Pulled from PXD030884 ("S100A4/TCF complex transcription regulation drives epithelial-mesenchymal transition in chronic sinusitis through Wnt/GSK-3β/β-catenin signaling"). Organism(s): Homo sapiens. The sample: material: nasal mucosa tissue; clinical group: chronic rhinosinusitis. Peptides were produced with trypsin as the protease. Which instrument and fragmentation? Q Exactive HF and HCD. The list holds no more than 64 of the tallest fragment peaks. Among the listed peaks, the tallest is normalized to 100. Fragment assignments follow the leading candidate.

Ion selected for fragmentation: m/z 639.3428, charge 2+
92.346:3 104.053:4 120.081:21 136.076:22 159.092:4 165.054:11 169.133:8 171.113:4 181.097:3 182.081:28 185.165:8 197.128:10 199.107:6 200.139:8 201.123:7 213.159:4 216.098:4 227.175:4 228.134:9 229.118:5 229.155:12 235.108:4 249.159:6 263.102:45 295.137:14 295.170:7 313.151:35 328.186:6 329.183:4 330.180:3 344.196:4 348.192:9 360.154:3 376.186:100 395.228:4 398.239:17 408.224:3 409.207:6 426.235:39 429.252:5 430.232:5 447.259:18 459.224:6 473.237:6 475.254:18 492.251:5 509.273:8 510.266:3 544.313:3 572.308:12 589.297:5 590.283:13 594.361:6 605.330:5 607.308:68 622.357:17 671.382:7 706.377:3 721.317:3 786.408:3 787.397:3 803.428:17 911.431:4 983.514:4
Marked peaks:
- 120.081: imm. F
- 136.076: imm. Y
- 169.133: internal VP-CO
- 171.113: internal PT-CO
- 181.097: internal PT-H2O
- 182.081: y1
- 185.165: internal LV-CO
- 197.128: internal VP
- 199.107: internal PT
- 200.139: internal NL-CO
- 201.123: internal DL-CO
- 213.159: internal LV
- 216.098: internal TN
- 228.134: internal NL
- 229.118: internal DL
- 235.108: a2
- 263.102: b2
- 295.137: internal PTN-H2O
- 313.151: internal PTN
- 328.186: internal DLV
- 329.183: internal TNL
- 348.192: a3
- 376.186: b3
- 395.228: internal PVPT
- 409.207: y3
- 426.235: internal PTNL
- 447.259: a4
- 475.254: b4
- 509.273: internal PVPTN
- 544.313: a5
- 572.308: b5
- 589.297: y5-H2O
- 590.283: y5-NH3
- 607.308: y5
- 622.357: internal PVPTNL
- 671.382: b6
- 706.377: y6
- 786.408: y7-NH3
- 803.428: y7
- 983.514: b9
Top hit: FDLVPVPTNLY
Confidence: firm, 99%
Runners-up: none in contention
Elemental formula: C62H92N12O17; Calculated mass: 1276.6703 Da; Error: +0.6 ppm; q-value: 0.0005; Organism: Homo sapiens; Observed mass: 1276.671 Da; Residues whose order the peaks leave open: F1-D2, P7-T8